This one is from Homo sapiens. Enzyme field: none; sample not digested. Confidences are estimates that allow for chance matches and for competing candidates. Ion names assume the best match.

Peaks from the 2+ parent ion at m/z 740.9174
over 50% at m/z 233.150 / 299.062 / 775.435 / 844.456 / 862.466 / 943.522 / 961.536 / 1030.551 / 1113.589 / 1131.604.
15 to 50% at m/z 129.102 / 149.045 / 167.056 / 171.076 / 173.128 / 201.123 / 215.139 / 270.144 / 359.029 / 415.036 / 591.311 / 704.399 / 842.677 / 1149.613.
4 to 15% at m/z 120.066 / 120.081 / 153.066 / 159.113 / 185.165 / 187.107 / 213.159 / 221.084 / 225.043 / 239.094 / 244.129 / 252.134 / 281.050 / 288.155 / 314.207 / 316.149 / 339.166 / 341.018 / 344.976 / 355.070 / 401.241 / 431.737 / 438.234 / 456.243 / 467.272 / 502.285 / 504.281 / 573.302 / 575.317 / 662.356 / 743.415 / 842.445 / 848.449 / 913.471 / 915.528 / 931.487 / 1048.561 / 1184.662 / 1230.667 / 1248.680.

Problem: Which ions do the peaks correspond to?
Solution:
120.066	y_1
233.150	y_2
201.123	b_2
316.149	b_3
591.311	b_5
704.399	b_6
775.435	b_7
862.466	b_8
431.737	b_8(2+)
961.536	b_9
1048.561	b_10
1149.613	b_11
1248.680	b_12
215.139	y_2-18
314.207	y_3-18
502.285	y_5-18
573.302	b_5-18
844.456	b_8-18
943.522	b_9-18
1030.551	b_10-18
1131.604	b_11-18
1230.667	b_12-18
173.128	a_2
288.155	a_3
159.113	int. SV-28
185.165	int. VL-28
187.107	int. SV
213.159	int. VL
244.129	int. DK
401.241	int. STVL
504.281	int. LDKF
120.081	imm(F)

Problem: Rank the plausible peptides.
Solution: {"SLDKFLASVSTVLT": "confident, 99%"}